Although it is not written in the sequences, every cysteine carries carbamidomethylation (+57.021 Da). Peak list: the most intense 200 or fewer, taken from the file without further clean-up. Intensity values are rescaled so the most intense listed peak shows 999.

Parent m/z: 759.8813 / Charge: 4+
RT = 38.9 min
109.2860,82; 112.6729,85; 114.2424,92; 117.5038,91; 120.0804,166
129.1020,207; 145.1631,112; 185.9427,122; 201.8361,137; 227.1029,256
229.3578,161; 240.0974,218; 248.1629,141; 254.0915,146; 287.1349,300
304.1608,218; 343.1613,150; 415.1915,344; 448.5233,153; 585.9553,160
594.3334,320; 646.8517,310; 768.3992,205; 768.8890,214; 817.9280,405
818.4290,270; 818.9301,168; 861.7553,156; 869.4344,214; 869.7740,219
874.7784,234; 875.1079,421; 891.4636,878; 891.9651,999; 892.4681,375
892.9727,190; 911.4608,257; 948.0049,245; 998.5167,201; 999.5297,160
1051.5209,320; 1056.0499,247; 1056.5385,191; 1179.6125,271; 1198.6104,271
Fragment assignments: 594.33 = y4, 1051.52 = y8, 1179.61 = y9, 646.85 = y10++, 768.40 = y12++, 817.93 = y13++, 891.46 = y14++, 948.00 = y15++, 1198.61 = y20++, 874.78 = y22+++, 287.13 = b3, 415.19 = b4, 227.10 = int PE, 343.16 = int VQD, 120.08 = imm. F, 818.43 = y13++ 13C, 818.93 = y13++ 13C2, 875.11 = y22+++ 13C, 891.97 = y14++ 13C, 892.47 = y14++ 13C2, 892.97 = y14++ 13C3
Leading candidate: TGQQPENATNTIFVQDIKDVQDKYQR (confidence 90%)
Mods: none
Calculated mass: 3035.4948 Da
Precursor mass error: +0.4 ppm
Matched intensity: 64%
Cleavages seen: 11 of 25
Source protein: Peptidase (D2S45_09500, A0A3R7W091)
Protein positions: 373-398
Neutral mass: 3035.496 Da

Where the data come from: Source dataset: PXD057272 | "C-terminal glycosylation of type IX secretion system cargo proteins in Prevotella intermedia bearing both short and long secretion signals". The material is from Prevotella intermedia ATCC 25611 = DSM 20706. Recorded for this sample: strain: ATCC 25611; medium: brain-heart infusion and tryptic soy broth with hemin, vitamin K and cysteine; time: 24 h growth. Peptides were generated by digestion with trypsin. The mass spectrometer was Orbitrap Fusion Lumos.